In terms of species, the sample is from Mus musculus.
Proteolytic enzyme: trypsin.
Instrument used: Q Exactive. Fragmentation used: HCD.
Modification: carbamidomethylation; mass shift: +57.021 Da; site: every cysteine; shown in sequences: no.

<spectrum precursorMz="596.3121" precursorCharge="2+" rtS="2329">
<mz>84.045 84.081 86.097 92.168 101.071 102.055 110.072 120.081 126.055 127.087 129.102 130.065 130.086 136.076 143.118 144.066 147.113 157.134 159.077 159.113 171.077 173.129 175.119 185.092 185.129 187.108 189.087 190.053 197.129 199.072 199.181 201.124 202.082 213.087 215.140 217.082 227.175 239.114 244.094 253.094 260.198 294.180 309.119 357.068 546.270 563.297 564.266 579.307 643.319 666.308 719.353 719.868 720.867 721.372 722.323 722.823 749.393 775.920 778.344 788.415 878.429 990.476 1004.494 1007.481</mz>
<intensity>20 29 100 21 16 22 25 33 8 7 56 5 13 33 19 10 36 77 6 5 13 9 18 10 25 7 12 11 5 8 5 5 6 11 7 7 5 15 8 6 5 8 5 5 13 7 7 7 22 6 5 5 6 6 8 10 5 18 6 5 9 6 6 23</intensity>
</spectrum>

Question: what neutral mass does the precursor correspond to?
1190.610 Da. Working: subtract the proton mass 1.00728 from the m/z, then multiply by 2.

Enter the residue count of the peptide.
10 residues.

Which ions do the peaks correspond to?
y1 = 147.11, y2 = 260.20, y6 = 749.39, y7 = 878.43, y8 = 1007.48, b2 = 185.13, y1-H2O = 129.10, y1-NH3 = 130.09, a2 = 157.13, immonium E-H2O = 84.05, immonium K-NH3 = 84.08, immonium L/I = 86.10, immonium E = 102.06, immonium F = 120.08

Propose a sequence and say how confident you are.
AIEENNNFIK - 0.99

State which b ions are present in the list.
b2.

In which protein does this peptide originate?
Stathmin-4 (Stmn4, P63042), residues 130 to 139.